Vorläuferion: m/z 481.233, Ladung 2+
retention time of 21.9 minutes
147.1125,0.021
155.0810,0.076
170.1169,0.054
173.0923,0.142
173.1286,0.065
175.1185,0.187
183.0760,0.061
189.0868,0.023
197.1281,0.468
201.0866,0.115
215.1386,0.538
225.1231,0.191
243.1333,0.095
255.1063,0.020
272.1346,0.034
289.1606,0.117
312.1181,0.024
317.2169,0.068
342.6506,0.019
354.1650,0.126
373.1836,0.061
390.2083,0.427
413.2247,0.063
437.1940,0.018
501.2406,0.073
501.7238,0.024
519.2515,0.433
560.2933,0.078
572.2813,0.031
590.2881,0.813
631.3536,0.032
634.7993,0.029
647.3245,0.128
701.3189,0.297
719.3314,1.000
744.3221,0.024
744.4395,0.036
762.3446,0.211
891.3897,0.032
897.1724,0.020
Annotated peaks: 173.0923 int. EA-CO, 175.1185 y1, 183.0760 int. EA-H2O, 201.0866 int. EA, 215.1386 a2, 225.1231 b2-H2O, 243.1333 b2, 272.1346 y2-NH3, 289.1606 y2, 354.1650 b3-H2O, 373.1836 y3-NH3, 390.2083 y3, 501.2406 y4-H2O, 519.2515 y4, 572.2813 y5-H2O, 590.2881 y5, 701.3189 y6-H2O, 719.3314 y6
Suggested sequence: EIEAETNR (confidence 99%)
Mods: none
Formula: C38H64N12O17
Calculated monoisotopic mass: 960.4512 Da
Matched intensity: 76%
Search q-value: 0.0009
Measured neutral mass: 960.451 Da

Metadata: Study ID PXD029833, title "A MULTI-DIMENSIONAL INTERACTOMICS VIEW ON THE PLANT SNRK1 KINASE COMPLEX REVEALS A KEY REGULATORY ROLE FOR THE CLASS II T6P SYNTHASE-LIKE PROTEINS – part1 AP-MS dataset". The sample material stems from Arabidopsis thaliana. The protease used was trypsin.